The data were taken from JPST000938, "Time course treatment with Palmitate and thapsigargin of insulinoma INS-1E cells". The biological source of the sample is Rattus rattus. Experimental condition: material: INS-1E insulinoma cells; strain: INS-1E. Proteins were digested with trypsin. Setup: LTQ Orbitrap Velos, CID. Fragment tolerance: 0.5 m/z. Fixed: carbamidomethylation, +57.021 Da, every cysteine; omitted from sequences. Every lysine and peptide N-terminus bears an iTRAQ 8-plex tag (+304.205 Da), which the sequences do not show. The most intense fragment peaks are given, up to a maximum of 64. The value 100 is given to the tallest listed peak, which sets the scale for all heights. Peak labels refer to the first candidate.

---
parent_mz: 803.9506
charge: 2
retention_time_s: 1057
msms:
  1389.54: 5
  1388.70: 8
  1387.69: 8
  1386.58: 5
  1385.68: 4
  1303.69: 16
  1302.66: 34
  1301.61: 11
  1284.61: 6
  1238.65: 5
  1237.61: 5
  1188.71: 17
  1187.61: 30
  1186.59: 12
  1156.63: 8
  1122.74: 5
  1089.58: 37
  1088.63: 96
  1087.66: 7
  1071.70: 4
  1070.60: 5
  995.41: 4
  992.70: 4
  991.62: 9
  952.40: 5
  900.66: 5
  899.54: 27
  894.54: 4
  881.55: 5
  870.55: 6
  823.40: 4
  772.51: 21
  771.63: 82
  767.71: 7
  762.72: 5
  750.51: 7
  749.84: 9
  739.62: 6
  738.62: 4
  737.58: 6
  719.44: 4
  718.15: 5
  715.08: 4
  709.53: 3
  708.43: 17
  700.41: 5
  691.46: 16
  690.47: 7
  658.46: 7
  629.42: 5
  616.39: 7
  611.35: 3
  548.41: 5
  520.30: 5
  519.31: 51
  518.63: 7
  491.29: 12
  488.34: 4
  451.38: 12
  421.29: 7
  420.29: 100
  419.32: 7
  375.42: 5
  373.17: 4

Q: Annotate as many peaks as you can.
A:
ion	m/z
y1+ +K	451.38
y3+ +QE	708.43
y4+ +D	823.40
y5+ +A	894.54
y6+ +P	991.62
y7+ +P	1088.63
y8+ +V	1187.61
b1+ +D	420.29
b2+ +V	519.31
b3+ +P	616.39
b6+ +PAD	899.54
b8+ +QE	1156.63
y3-H2O+	690.47
y3-NH3+	691.46
y7-H2O+	1070.60
b6-H2O+	881.55
a2+	491.29
b1+ isotope	421.29
b2+ isotope	520.30
y3+ isotope	709.53
b6+ isotope	900.66
y6+ isotope	992.70
y7+ isotope	1089.58
y8+ isotope	1188.71

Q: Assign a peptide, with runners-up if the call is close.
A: DVPPADQEK
Chance of being right: 0.99

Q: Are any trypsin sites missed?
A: Zero missed sites.

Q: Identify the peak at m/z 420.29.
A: Assignment for m/z 420.29: b1+, i.e. the first residue (D), charge 1+.

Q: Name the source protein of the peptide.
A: Serine/threonine-protein phosphatase 2A 56 kDa regulatory subunit (Ppp2r5c, A0A8I6A0C3, Rattus norvegicus), residues 32 to 40.